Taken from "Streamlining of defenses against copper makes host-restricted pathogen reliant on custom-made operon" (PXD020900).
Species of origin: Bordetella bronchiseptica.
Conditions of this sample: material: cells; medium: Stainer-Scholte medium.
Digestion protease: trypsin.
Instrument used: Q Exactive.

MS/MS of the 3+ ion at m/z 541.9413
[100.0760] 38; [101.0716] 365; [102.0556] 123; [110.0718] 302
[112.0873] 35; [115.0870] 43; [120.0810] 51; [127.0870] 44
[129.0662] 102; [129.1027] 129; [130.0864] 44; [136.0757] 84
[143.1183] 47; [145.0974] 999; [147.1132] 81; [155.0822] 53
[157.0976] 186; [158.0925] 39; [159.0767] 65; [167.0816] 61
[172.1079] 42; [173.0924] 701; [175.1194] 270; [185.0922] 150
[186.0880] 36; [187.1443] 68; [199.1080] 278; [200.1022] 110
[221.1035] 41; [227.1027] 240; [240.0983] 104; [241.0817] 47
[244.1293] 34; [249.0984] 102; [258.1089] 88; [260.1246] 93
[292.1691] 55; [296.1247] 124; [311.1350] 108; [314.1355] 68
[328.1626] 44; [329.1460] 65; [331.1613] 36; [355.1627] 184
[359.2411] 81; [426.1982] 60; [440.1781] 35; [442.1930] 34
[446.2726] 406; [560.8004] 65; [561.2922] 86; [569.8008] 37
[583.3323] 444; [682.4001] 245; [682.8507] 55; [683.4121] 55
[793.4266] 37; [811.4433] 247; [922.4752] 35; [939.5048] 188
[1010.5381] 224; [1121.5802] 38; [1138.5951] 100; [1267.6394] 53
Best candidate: TASPEQAQEVHSAIR
Est. probability: 99%
Molecular formula: C67H110N22O25
Monoisotopic mass: 1622.8012 Da
Backbone bonds with an ion: 12 of 14
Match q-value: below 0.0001
From protein: Triosephosphate isomerase (tpiA, Q7WCQ5)
Taxon: Bordetella bronchiseptica
Residues the ladder does not order: T1-A2, A13-I14
Assignments:
  175.1194 y1
  359.2411 y3
  446.2726 y4
  583.3323 y5
  292.1691 y5^2
  682.4001 y6
  811.4433 y7
  939.5048 y8
  1010.5381 y9
  1138.5951 y10
  569.8008 y10^2
  1267.6394 y11
  682.8507 y12^2
  173.0924 b2
  260.1246 b3
  158.0925 y1-NH3
  793.4266 y7-H2O
  922.4752 y8-NH3
  1121.5802 y10-NH3
  560.8004 y10-H2O^2
  561.2922 y10-NH3^2
  155.0822 b2-H2O
  145.0974 a2
  157.0976 int. SP-CO
  159.0767 int. AS
  167.0816 int. SP-H2O
  172.1079 int. QA-CO
  185.0922 int. SP
  199.1080 int. PE-CO
  200.1022 int. QA
  227.1027 int. PE
  240.0983 int. EQ-H2O
  258.1089 int. EQ
  296.1247 int. SPE-H2O
  311.1350 int. EQA-H2O
  314.1355 int. SPE
  328.1626 int. QAQ
  329.1460 int. EQA
  355.1627 int. PEQ
  426.1982 int. PEQA
  442.1930 int. SPEQ
  101.0716 immonium Q
  102.0556 immonium E
  110.0718 immonium H
  112.0873 immonium R-NH3